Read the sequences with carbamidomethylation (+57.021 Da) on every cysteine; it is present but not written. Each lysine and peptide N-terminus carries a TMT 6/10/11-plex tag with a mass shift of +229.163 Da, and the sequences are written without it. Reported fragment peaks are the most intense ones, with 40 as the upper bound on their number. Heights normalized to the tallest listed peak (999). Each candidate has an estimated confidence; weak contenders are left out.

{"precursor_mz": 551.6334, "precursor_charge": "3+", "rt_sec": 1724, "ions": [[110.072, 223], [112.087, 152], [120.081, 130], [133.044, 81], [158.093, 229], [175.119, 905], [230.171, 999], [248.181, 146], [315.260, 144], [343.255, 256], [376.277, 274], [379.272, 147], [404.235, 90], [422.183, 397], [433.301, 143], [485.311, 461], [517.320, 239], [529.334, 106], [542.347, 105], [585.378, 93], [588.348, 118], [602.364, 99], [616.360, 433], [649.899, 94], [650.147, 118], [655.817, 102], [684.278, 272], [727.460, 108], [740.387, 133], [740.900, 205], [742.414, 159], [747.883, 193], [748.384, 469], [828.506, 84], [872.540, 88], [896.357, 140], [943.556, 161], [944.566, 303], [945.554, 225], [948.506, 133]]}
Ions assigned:
175.119: y1 +R
422.183: y3 +CS
684.278: y5 +FD
896.357: y7 +PD
655.817: y9++ +GK
343.255: b1 +L
379.272: b3++ +GK
485.311: b5++ +PD
616.360: b7++ +FD
158.093: y1-NH3
315.260: a1
112.087: R-NH3 immonium
120.081: F immonium
133.044: C(cam) immonium
230.171: cleaved tag
Potential peptides:
1) LGKPDFDCSR	very high
Precursor mass error: +1.6 ppm | Share of listed intensity explained: 54% | Source protein: FAD-linked sulfhydryl oxidase ALR (Gfer, Q63042) | Residues: 174-183 | Order not shown by the fragments: G2-K3, P4-D5, F6-D7, C8-S9

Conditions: The biological material was derived from Rattus norvegicus. Sample details: material: adenohypophysis; multiplexed conditions: negative control and GnRH (gonadorelin) treated. The proteins underwent trypsin digestion. Fragment spectra were generated by HCD and measured on Q Exactive HF.